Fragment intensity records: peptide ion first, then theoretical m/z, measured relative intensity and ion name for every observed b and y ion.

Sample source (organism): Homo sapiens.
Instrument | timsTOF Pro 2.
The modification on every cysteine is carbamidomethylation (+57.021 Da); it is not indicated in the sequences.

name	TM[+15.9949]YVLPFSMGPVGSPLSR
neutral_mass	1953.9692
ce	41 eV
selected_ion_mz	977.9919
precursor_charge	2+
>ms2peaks
(511.22, 1000) b4
(616.34, 893) y6
(624.31, 834) b5
(812.46, 471) y8
(868.43, 727) b7
(869.48, 331) y9
(1086.50, 934) b9
(1331.68, 694) y13
//

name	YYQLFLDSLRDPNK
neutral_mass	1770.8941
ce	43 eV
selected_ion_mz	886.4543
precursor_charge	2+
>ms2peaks
(358.21, 706) y3
(455.19, 555) b3
(568.28, 702) b4
(715.34, 1000) b5
(828.43, 412) b6
(829.45, 866) y7
(944.48, 454) y8
(1317.72, 622) y11
//

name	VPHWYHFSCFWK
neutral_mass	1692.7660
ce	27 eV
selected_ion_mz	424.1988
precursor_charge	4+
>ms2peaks
(333.19, 606) y2
(334.19, 657) b3
(410.70, 768) b6 2+
(480.26, 389) y3
(506.23, 899) y7 2+
(681.30, 697) b10 2+
(727.32, 616) y5
(749.33, 1000) y10 2+
(820.39, 394) b6
(874.39, 379) y6
//

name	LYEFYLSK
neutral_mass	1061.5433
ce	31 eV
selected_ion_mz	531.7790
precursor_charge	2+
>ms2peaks
(234.14, 709) y2
(277.15, 258) b2
(347.23, 478) y3
(510.29, 519) y4
(553.27, 301) b4
(657.36, 455) y5
(716.33, 415) b5
(786.40, 1000) y6
(949.47, 906) y7
//

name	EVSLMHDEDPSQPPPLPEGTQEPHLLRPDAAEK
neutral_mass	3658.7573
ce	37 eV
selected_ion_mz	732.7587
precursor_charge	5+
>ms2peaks
(418.23, 399) y4
(623.85, 432) y11 2+
(630.31, 502) y6
(684.79, 551) b12 2+
(697.33, 856) b6
(733.32, 1000) b13 2+
(781.84, 473) b14 2+
(812.36, 519) b7
(831.43, 741) y15 2+
(895.96, 337) y16 2+
(899.49, 424) y8
(941.40, 387) b8
(944.48, 687) y17 2+
(1012.58, 412) y9
(1056.43, 206) b9
(1098.08, 383) y20 2+
(1149.64, 473) y10
(1240.52, 346) b11
(1246.69, 580) y11
(1368.57, 136) b12
(1503.79, 712) y13
//

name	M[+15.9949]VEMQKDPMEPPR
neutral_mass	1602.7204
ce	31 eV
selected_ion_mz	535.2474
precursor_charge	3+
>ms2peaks
(272.17, 347) y2
(369.22, 752) y3
(376.15, 589) b3
(421.20, 727) y7 2+
(485.24, 518) y8 2+
(498.27, 663) y4
(614.79, 989) y10 2+
(618.26, 525) b10 2+
(629.31, 465) y5
(635.25, 277) b5
(679.32, 663) y11 2+
(726.36, 1000) y6
(841.39, 479) y7
(878.37, 468) b7
(969.48, 337) y8
(1097.54, 326) y9
//

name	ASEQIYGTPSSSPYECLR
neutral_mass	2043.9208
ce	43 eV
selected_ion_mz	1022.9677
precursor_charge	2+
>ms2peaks
(416.18, 656) b4
(448.23, 581) y3
(529.26, 894) b5
(577.28, 1000) y4
(692.33, 531) b6
(740.34, 975) y5
(837.39, 694) y6
(850.39, 663) b8
(924.42, 544) y7
(1195.54, 387) y10
(1296.59, 519) y11
(1353.61, 387) y12
(1516.67, 700) y13
//

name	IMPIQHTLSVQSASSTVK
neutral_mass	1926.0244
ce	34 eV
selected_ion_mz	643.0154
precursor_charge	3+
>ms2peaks
(245.13, 343) b2
(246.18, 179) y2
(342.18, 213) b3
(434.26, 180) y4
(521.29, 163) y5
(592.33, 446) y6
(604.33, 197) y12 2+
(672.86, 164) y13 2+
(679.36, 547) y7
(736.89, 188) y14 2+
(793.43, 180) y15 2+
(807.42, 260) y8
(841.96, 1000) y16 2+
(906.49, 126) y9
(907.48, 159) y17 2+
(934.52, 131) b8
(993.52, 115) y10
(1106.61, 150) y11
(1207.65, 175) y12
(1344.71, 36) y13
//

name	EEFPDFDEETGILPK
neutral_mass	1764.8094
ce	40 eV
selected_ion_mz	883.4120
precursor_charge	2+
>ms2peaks
(244.17, 641) y2
(259.09, 637) b2
(357.25, 482) y3
(406.16, 486) b3
(527.36, 514) y5
(757.45, 478) y7
(765.31, 1000) b6
(880.34, 159) b7
(886.49, 212) y8
(1001.51, 375) y9
(1148.58, 380) y10
(1263.61, 176) y11
(1360.66, 294) y12
//

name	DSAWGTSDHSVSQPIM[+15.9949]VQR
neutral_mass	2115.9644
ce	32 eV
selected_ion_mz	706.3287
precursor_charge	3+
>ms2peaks
(274.10, 451) b3
(380.21, 768) y6 2+
(402.25, 435) y3
(444.24, 711) y7 2+
(460.18, 895) b4
(487.76, 780) y8 2+
(549.28, 415) y4
(572.24, 650) b11 2+
(649.34, 508) y11 2+
(662.37, 443) y5
(679.78, 679) b13 2+
(705.28, 415) b7
(750.37, 463) y13 2+
(759.42, 549) y6
(800.89, 943) y14 2+
(829.40, 1000) y15 2+
(887.48, 293) y7
(922.44, 898) y16 2+
(957.37, 394) b9
(957.96, 484) y17 2+
(974.51, 305) y8
(1073.58, 281) y9
(1143.47, 256) b11
(1230.50, 345) b12
//

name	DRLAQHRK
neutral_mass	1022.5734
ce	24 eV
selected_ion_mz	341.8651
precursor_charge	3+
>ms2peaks
(303.21, 570) y2
(439.24, 1000) b7 2+
(440.27, 741) y3
(456.26, 653) b4
(568.33, 684) y4
(584.32, 643) b5
//